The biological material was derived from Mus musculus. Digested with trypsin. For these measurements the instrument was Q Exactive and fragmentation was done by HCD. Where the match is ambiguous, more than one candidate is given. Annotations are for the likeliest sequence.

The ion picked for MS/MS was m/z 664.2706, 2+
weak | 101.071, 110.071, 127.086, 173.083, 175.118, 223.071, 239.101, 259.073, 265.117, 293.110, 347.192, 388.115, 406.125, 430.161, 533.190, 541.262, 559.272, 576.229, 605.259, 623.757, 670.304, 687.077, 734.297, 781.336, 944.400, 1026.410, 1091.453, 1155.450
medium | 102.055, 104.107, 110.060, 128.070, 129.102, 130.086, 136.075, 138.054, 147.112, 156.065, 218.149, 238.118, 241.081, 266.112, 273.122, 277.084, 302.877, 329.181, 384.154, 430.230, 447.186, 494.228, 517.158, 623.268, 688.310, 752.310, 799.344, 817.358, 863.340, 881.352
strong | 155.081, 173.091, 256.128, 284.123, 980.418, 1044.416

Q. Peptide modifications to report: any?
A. Yes, this peptide has an acetaldehyde adduct on the N-terminus and oxidation on M7.

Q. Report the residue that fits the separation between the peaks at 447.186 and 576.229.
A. That is a gap of 129.043, so it matches glutamate (E) (residue mass 129.043).

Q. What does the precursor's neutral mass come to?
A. The neutral mass is 1326.527 Da, from (m/z − 1.00728) × 2.

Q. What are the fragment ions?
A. 147.112 y1 | 218.149 y2 | 347.192 y3 | 494.228 y4 | 623.268 y5 | 752.310 y6 | 881.352 y7 | 1044.416 y8 | 156.065 b1 | 284.123 b2 | 447.186 b3 | 576.229 b4 | 129.102 y1-H2O | 130.086 y1-NH3 | 329.181 y3-H2O | 430.230 y4-CH4SO | 559.272 y5-CH4SO | 605.259 y5-H2O | 688.310 y6-CH4SO | 734.297 y6-H2O | 817.358 y7-CH4SO | 863.340 y7-H2O | 980.418 y8-CH4SO | 1026.410 y8-H2O | 1155.450 y9-NH3 | 266.112 b2-H2O | 430.161 b3-NH3 | 128.070 a1 | 256.128 a2 | 259.073 internal EM(ox)-H2O | 265.117 internal YE-CO | 277.084 internal EM(ox) | 293.110 internal YE | 388.115 internal EEM(ox)-H2O | 406.125 internal EEM(ox) | 101.071 immonium Q | 102.055 immonium E | 136.075 immonium Y

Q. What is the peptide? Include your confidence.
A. (+26)-EQYEEEM(ox)EAK - 0.90

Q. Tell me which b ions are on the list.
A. b1, b2, b3 and b4.